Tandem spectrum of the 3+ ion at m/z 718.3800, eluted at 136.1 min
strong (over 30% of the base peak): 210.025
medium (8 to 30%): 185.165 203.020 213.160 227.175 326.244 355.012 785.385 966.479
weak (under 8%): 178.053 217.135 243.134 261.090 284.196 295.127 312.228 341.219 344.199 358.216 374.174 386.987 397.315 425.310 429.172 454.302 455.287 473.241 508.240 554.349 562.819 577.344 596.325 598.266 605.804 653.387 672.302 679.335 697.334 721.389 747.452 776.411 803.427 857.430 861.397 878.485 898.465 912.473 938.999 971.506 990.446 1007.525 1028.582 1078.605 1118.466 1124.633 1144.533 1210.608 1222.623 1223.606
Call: VLVQNVKDLDMLLM[Oxidation]QSYK (0.99)
Modifications: oxidation on M14
Elemental formula: C95H161N23O29S2
Calculated monoisotopic mass: 2152.1272 Da
Share of listed intensity explained: 28%
Protein match: 60S ribosomal protein L32 (rpl-32, Q22716)
Position in protein: 76-93
Taxon: Caenorhabditis elegans
Fragment matches: 672.30 y5 | 785.39 y6 | 898.47 y7 | 1144.53 y9 | 857.43 y14^2 | 213.16 b2 | 312.23 b3 | 1124.63 b10 | 562.82 b10^2 | 508.24 y4-NH3 | 721.39 y6-CH4SO | 185.17 a2 | 341.22 internal LVQ | 358.22 internal MLL | 473.24 internal LDML

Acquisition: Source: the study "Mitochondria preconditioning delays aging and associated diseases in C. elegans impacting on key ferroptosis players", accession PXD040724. The sample comes from Caenorhabditis elegans. Sample conditions: material: whole worms; extract: tryptic digest of worm lysate. The enzyme used for digestion was trypsin. The instrument was Q Exactive.